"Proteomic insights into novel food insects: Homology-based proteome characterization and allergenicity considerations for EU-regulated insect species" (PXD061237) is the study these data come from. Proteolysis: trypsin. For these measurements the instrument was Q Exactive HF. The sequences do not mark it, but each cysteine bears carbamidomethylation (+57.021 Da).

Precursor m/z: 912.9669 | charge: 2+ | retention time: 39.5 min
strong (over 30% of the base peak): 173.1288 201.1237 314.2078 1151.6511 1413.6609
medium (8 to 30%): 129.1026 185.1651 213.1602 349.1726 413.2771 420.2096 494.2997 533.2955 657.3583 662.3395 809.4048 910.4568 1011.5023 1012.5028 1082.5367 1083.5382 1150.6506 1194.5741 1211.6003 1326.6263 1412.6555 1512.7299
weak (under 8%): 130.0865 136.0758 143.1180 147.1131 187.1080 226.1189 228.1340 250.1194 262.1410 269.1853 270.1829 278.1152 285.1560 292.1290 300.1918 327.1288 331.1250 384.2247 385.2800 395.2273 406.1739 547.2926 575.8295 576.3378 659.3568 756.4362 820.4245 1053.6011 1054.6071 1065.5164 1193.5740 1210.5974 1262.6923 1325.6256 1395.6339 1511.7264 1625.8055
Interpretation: SIIVSDQATTFELASDK
Match probability: 99%
Theoretical neutral mass: 1823.9153 Da | Mass error: +2.2 ppm | Share of listed intensity explained: 56% | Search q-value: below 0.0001 | From protein: Apolipophorins (Q9U943) | Order not fixed by the main ion series: S1-I2
Marked peaks: [(201.12, "b2"), (314.21, "b3"), (173.13, "a2"), (185.17, "internal IV-CO"), (420.21, "y4"), (349.17, "y3"), (1412.66, "y13"), (213.16, "internal IV"), (533.30, "y5"), (1011.50, "y9"), (1082.54, "y10"), (910.46, "y8"), (662.34, "y6"), (413.28, "b4"), (129.10, "y1-H2O"), (809.40, "y7"), (147.11, "y1"), (1395.63, "y13-NH3"), (187.11, "internal VS"), (1325.63, "y12"), (300.19, "internal IVS"), (1511.73, "y14"), (262.14, "y2"), (331.13, "internal SDQ"), (1193.57, "y11-NH3"), (385.28, "a4"), (1210.60, "y11"), (1065.52, "y10-NH3"), (130.09, "y1-NH3")]